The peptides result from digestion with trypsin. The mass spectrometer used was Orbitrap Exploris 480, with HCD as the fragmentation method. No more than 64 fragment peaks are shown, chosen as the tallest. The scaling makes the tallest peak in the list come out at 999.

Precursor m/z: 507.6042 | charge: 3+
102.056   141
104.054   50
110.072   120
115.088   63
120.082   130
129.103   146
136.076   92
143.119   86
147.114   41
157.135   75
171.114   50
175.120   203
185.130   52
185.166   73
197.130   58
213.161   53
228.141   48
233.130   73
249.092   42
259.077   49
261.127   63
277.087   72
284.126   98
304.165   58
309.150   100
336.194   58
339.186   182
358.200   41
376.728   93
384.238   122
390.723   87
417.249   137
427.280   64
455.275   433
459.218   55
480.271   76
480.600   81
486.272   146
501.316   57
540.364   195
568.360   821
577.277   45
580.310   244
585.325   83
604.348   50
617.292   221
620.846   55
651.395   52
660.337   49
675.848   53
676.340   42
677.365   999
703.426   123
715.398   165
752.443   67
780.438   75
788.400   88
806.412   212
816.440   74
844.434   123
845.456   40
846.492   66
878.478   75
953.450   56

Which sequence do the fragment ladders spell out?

Precursor m/z 507.6042, charge 3+, neutral mass 1519.791 Da.

y series (read from the C-terminus; start 19.018, water plus a proton):
y1 175.120: +156.102 = R
y2 304.165: +129.045 = E
y3 417.249: +113.084 = L/I
y4 580.310: +163.061 = Y
y5 677.365: +97.055 = P
y6 806.412: +129.047 = E
y7 953.450: +147.038 = M(+15.99)
From the final y ion to the full peptide (MH+): 567.35 = a stretch of undetermined residues

b series read N-terminus first; origin at a proton (1.007):
b(n) 384.238: +383.231 = a stretch of undetermined residues
b(n) 455.275: +71.037 = A
b(n) 568.360: +113.085 = L/I
b(n) 715.398: +147.038 = M(+15.99)
b(n) 844.434: +129.036 = E

These steps get as far as (383.231 Da)ALM[Oxidation]EPYLER, leaving the gaps open. L stands for leucine or isoleucine, which have the same mass.

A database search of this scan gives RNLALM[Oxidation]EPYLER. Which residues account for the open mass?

383.231: RNL, 383.228 by calculation
Calculated mass 1519.782 Da; observed 1519.791 Da.

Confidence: very strong
Annotation:
m/z 102.056: E immonium
m/z 104.054: M immonium
m/z 136.076: Y immonium
m/z 157.135: internal LA-CO
m/z 175.120: y1
m/z 185.130: internal LA
m/z 228.141: b4++
m/z 249.092: internal M[Oxidation]E-CO
m/z 259.077: internal M[Oxidation]E-H2O
m/z 261.127: internal LM[Oxidation]
m/z 277.087: internal M[Oxidation]E
m/z 304.165: y2
m/z 339.186: y5++
m/z 358.200: b6++
m/z 384.238: b3
m/z 417.249: y3
m/z 427.280: a4
m/z 455.275: b4
m/z 486.272: precursor-CH4SO+++
m/z 540.364: a5
m/z 568.360: b5
m/z 580.310: y4
m/z 651.395: b6-CH4SO
m/z 660.337: y5-NH3
m/z 677.365: y5
m/z 715.398: b6
m/z 780.438: b7-CH4SO
m/z 788.400: y6-H2O
m/z 806.412: y6
m/z 816.440: a7
m/z 844.434: b7
m/z 953.450: y7